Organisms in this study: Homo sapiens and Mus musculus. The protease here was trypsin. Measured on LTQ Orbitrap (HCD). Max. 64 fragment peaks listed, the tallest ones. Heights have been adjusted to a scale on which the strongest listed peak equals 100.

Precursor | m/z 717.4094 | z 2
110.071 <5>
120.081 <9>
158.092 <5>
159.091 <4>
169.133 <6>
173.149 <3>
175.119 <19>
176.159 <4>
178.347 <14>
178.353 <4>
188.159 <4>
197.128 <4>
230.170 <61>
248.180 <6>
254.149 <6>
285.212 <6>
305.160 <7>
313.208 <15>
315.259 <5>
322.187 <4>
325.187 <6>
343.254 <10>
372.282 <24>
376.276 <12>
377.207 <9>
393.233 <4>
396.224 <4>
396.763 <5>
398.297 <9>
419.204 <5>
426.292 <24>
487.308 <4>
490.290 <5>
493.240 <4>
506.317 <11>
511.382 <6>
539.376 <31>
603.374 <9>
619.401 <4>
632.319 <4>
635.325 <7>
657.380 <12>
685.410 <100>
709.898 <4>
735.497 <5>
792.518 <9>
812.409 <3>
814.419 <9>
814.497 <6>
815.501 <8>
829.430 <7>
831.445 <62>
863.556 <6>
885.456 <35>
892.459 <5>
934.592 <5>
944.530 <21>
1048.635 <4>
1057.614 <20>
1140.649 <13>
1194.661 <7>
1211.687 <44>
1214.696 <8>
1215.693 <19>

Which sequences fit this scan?
[+229.1629]-M[+15.9949]ILPVGAANFR, secure

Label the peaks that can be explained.
immonium F at 120.081, y1-NH3+ at 158.092, y1+ at 175.119, whole tag at 230.170, int. PVG at 254.149, y2-NH3+ at 305.160, y2+ at 322.187, int. PVGA at 325.187, b1+ at 377.207, int. PVGAA at 396.224, y3-NH3+ at 419.204, b2-CH4SO+ at 426.292, b2+ at 490.290, b3-CH4SO+ at 539.376, b3+ at 603.374, y6+ at 635.325, p-CH4SO++ at 685.410, b5-CH4SO+ at 735.497, b6-CH4SO+ at 792.518, y8-NH3+ at 814.419, y8+ at 831.445, b7-CH4SO+ at 863.556, b8-CH4SO+ at 934.592, y9+ at 944.530, b9-CH4SO+ at 1048.635, y10+ at 1057.614

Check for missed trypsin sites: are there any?
None present.

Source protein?
Alpha-enolase (ENO1, P06733, Homo sapiens), residues 169 to 179.

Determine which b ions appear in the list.
b1, b2 and b3.

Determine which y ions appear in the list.
y1, y2, y6, y8, y9 and y10.